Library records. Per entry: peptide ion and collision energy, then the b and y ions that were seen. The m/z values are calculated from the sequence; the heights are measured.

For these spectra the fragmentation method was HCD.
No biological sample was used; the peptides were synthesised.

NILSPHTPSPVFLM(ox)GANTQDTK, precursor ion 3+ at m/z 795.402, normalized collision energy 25
645.846=250 "b12++" | 706.337=250 "y6" | 763.410=250 "b7" | 777.374=500 "y7" | 834.395=1000 "y8" |
981.431=750 "y9" | 1079.036=750 "y20++" | 1143.616=500 "b11"

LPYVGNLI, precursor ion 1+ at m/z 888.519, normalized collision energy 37
132.102=10 "y1" | 211.144=1000 "b2" | 245.186=80 "y2" | 374.207=640 "b3" | 473.276=170 "b4" |
530.297=40 "b5" | 644.340=200 "b6" | 757.424=30 "b7" | 775.435=60 "y7"

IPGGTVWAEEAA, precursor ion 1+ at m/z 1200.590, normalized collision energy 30
211.144=160 "b2" | 325.187=110 "b4" | 426.235=400 "b5" | 525.303=1000 "b6" | 676.294=190 "y6" |
711.382=590 "b7" | 782.420=780 "b8" | 911.462=700 "b9" | 1040.505=430 "b10" | 1087.505=590 "y11" |
1111.542=240 "b11"

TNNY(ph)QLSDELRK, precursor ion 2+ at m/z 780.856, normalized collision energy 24
147.113=70 "y1" | 216.098=120 "b2" | 303.214=110 "y2" | 330.141=70 "b3" | 416.298=140 "y3" |
545.341=550 "y4" | 573.170=260 "b4" | 660.367=140 "y5" | 673.311=1000 "y10++" | 701.229=270 "b5" |
707.804=340 "b11++" | 730.332=440 "y11++" | 747.400=870 "y6" | 814.313=300 "b6" | 860.484=450 "y7" |
988.542=420 "y8" | 1016.372=300 "b8" | 1145.415=90 "b9" | 1231.572=120 "y9" | 1345.615=100 "y10"

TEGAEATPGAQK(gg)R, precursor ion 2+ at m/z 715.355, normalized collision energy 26
175.119=20 "y1" | 231.098=60 "b2" | 288.119=40 "b3" | 359.156=60 "b4" | 385.717=20 "y6++" |
417.257=20 "y2" | 488.199=60 "b5" | 545.315=40 "y3" | 559.236=70 "b6" | 571.799=20 "y10++" |
600.310=130 "y11++" | 660.284=180 "b7" | 664.831=10 "y12++" | 673.374=30 "y5" | 770.427=1000 "y6" |
871.474=320 "y7" | 885.395=20 "b10" | 942.512=190 "y8" | 1071.554=140 "y9" | 1142.591=20 "y10" |
1199.613=60 "y11" | 1255.591=20 "b12"

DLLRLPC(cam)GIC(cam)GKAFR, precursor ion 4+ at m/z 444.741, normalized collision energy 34
175.119=100 "y1" | 229.118=160 "b2" | 249.655=20 "b4++" | 261.163=20 "y4++" | 289.674=30 "y5++" |
322.187=50 "y2" | 369.689=270 "y6++" | 389.192=80 "y10+++" | 393.224=190 "y3" | 426.231=30 "y7++" |
454.742=130 "y8++" | 478.920=220 "y12+++" | 498.303=120 "b4" | 516.615=1000 "y13+++" | 521.319=60 "y4" |
534.758=130 "y9++" | 554.309=30 "y14+++" | 578.341=330 "y5" | 583.284=130 "y10++" | 611.388=50 "b5" |
639.826=30 "y11++" | 738.372=450 "y6" | 851.456=20 "y7" | 908.477=40 "y8" | 1068.508=20 "y9"

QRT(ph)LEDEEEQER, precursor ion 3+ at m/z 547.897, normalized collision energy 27
175.119=170 "y1" | 216.614=20 "y3++" | 281.135=40 "y4++" | 285.167=120 "b2" | 290.136=20 "b4++" |
304.162=230 "y2" | 345.656=110 "y5++" | 354.657=110 "b5++" | 412.171=210 "b6++" | 432.220=520 "y3" |
466.181=60 "b3" | 467.691=130 "y7++" | 476.692=130 "b7++" | 532.212=80 "y8++" | 541.214=60 "b8++" |
561.263=1000 "y4" | 579.265=20 "b4" | 605.735=30 "b9++" | 690.305=1000 "y5" | 708.308=180 "b5" |
757.312=20 "y11++" | 819.348=280 "y6" | 823.335=60 "b6" | 934.375=500 "y7" | 952.377=50 "b7" |
1063.417=60 "y8"

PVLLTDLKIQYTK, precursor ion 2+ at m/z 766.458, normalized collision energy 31
147.113=689 "y1" | 197.128=1000 "b2" | 248.160=138 "y2" | 310.213=1000 "b3" | 423.297=172 "b4" |
539.282=172 "y4" | 611.856=138 "y10++" | 668.398=724 "y11++" | 717.932=276 "y12++" | 752.455=172 "b7" |
1008.572=276 "y8" | 1109.620=621 "y9" | 1222.704=345 "y10" | 1335.788=414 "y11"

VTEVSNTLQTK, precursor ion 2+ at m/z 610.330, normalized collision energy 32
147.113=50 "y1" | 201.123=450 "b2" | 248.160=150 "y2" | 330.166=240 "b3" | 376.219=170 "y3" |
429.234=40 "b4" | 445.751=10 "y8++" | 489.303=130 "y4" | 516.266=10 "b5" | 560.796=20 "y10++" |
590.351=120 "y5" | 704.394=190 "y6" | 791.426=1000 "y7" | 890.494=620 "y8" | 1019.537=620 "y9" |
1120.584=210 "y10"

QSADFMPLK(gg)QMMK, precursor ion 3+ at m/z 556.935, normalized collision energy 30
147.113=250 "y1" | 216.098=40 "b2" | 278.153=270 "y2" | 390.199=60 "y5++" | 402.162=70 "b4" |
409.194=80 "y3" | 446.741=20 "y6++" | 495.267=1000 "y7++" | 537.252=120 "y4" | 549.230=160 "b5" |
560.787=110 "y8++" | 680.271=80 "b6" | 779.390=360 "y5" | 892.474=180 "y6" | 989.527=720 "y7" |
1120.568=30 "y8"

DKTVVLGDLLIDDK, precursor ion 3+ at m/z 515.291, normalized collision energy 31
147.113=380 "y1" | 244.129=140 "b2" | 262.140=580 "y2" | 302.171=60 "y5++" | 345.177=40 "b3" |
357.213=50 "b7++" | 377.167=560 "y3" | 444.245=310 "b4" | 490.251=1000 "y4" | 543.314=770 "b5" |
600.348=40 "y11++" | 603.335=980 "y5" | 656.398=190 "b6" | 713.419=60 "b7" | 714.919=40 "y13++" |
716.419=360 "y6" | 828.446=590 "b8" | 831.446=120 "y7" | 888.467=590 "y8" | 941.530=200 "b9" |
1001.551=90 "y9"

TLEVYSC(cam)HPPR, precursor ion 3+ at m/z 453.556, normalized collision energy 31
175.119=140 "y1" | 215.139=410 "b2" | 253.645=120 "y4++" | 272.172=140 "y2" | 333.661=70 "y5++" |
369.224=1000 "y3" | 377.177=170 "y6++" | 458.708=410 "y7++" | 506.283=240 "y4" | 508.243=250 "y8++" |
572.764=230 "y9++" | 666.314=120 "y5" | 753.346=350 "y6" | 916.409=370 "y7"